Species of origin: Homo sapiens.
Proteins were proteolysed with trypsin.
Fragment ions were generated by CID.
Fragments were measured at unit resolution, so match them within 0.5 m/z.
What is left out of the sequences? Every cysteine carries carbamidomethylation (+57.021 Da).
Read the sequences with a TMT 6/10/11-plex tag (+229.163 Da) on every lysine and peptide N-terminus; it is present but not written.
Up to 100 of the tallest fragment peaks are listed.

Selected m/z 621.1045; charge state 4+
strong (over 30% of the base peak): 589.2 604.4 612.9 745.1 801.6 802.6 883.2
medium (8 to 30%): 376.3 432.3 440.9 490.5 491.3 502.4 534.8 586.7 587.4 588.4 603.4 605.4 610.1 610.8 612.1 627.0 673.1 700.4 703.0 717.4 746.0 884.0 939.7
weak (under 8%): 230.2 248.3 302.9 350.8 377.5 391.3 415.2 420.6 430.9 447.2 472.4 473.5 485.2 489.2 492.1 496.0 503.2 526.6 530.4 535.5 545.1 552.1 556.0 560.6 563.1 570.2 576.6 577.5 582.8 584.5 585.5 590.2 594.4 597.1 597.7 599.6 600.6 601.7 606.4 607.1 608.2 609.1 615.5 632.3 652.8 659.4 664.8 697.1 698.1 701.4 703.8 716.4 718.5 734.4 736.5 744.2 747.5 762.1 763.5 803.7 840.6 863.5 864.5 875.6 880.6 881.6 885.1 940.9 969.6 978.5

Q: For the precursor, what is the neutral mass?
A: 2480.389 Da, which is the difference m/z − 1.00728 multiplied by 4.

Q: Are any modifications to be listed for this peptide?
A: No, there is none to report.

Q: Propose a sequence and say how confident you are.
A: EKGTEPPFSGIYLNNK (almost certain)

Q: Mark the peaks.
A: 801.6: b11++, 883.2: b12++, 745.1: b10++, 604.4: y3, 490.5: y2, 502.4: b5++, 605.4: y3 13C, 587.4: y3-NH3, 376.3: y1, 491.3: y2 13C, 588.4: y3-NH3 13C, 700.4: y4-NH3, 440.9: y5++, 717.4: y4, 673.1: b8++, 939.7: b13++, 880.6: y5, 701.4: y4-NH3 13C, 718.5: y4 13C, 377.5: y1 13C, 881.6: y5 13C

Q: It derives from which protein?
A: Methionine-R-sulfoxide reductase B2, mitochondrial (MSRB2, Q9Y3D2), residues 68 to 83.

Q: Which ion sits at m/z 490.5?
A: m/z 490.5 represents y2, namely the last 2 residues (NK), charge 1+.

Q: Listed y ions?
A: y1, y2, y3, y4 and y5.